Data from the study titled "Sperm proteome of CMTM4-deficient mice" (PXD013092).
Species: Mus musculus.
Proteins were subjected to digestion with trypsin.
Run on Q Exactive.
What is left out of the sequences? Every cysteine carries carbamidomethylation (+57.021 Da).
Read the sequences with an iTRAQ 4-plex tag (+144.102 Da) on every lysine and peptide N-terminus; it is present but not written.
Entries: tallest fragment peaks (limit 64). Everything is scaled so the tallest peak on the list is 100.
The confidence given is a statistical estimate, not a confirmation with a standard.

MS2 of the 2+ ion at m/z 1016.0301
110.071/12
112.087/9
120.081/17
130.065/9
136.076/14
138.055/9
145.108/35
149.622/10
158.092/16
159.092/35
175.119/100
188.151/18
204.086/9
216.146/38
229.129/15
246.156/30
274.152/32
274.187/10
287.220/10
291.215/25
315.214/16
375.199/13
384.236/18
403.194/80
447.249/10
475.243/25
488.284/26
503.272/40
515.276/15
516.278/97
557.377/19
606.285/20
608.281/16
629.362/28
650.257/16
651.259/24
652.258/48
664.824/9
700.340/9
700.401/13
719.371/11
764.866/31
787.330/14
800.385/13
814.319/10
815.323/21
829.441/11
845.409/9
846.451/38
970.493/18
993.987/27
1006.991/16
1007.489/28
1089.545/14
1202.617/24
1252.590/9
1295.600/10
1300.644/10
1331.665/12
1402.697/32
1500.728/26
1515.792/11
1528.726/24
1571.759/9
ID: EELIAELQDCEGLIVR
Est. probability: 0.99
Precursor error: -1.0 ppm
Backbone bonds with an ion: 11 of 15
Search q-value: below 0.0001
Precursor neutral mass: 2030.046 Da
Residues whose order the peaks leave open: Q8-D9, C10-E11, G12-I14
Matched peaks: 175.119 is y1+; 274.187 is y2+; 557.377 is y5+; 846.451 is y7+; 1089.545 is y9+; 1202.617 is y10+; 1331.665 is y11+; 1402.697 is y12+; 1515.792 is y13+; 274.152 is b1+; 403.194 is b2+; 516.278 is b3+; 629.362 is b4+; 700.401 is b5+; 829.441 is b6+; 158.092 is y1-NH3+; 246.156 is a1+; 375.199 is a2+; 488.284 is a3+; 112.087 is imm R-NH3; 145.108 is intact tag